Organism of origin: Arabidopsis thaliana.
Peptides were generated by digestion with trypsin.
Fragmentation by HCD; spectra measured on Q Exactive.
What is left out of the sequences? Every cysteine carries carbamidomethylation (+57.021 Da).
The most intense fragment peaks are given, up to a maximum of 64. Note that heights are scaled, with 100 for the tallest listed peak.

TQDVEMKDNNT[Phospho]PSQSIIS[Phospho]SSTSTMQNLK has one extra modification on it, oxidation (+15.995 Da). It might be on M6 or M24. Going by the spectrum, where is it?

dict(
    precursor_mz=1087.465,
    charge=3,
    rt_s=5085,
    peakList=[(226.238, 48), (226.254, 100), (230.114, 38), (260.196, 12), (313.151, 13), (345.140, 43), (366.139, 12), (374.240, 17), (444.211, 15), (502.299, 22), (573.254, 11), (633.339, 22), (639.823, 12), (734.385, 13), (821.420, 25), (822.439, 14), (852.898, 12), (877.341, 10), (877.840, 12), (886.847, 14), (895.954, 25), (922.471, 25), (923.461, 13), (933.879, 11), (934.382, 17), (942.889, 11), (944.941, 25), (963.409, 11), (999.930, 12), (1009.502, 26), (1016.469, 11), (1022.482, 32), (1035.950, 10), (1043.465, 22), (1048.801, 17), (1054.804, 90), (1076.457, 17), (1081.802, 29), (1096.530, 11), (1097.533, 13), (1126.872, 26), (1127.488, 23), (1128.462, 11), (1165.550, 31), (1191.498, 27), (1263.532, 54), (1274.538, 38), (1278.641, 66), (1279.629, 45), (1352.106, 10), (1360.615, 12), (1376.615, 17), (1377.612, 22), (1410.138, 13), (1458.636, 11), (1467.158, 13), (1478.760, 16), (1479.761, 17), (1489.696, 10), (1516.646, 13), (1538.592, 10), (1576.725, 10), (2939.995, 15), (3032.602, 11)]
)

The ion evidence from y9 at 1009.502, b10 at 1191.498 and y11 at 1263.532 matches a modified M6 and not a modification on M24. M6 is the modified position, so the peptide reads TQDVEM[Oxidation]KDNNT[Phospho]PSQSIIS[Phospho]SSTSTMQNLK.

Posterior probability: 95%
Annotation:
230.11 → b2
260.20 → y2
313.15 → int. PSQ
345.14 → b3
374.24 → y3
444.21 → b4
502.30 → y4
573.25 → b5
633.34 → y5
639.82 → y12-H3PO4²⁺
734.39 → y6
821.42 → y7
852.90 → y15²⁺
877.34 → b15-H2O²⁺
877.84 → b15-NH3²⁺
895.95 → y17-H3PO4²⁺
922.47 → y8
933.88 → b16-H2O²⁺
934.38 → b16-NH3²⁺
942.89 → b16²⁺
944.94 → y17²⁺
963.41 → b8
1009.50 → y9
1054.80 → precursor-H3PO4³⁺
1096.53 → y10
1097.53 → y10 isotope
1165.55 → y11-H3PO4
1191.50 → b10
1263.53 → y11
1274.54 → b11-H3PO4
1278.64 → y12-H3PO4
1376.62 → y12
1377.61 → y12 isotope
1458.64 → y25²⁺
1467.16 → y26-H3PO4²⁺
1478.76 → y14-H3PO4
1479.76 → y14-H3PO4 isotope
1489.70 → y13
1538.59 → b13-H2O
1576.73 → y14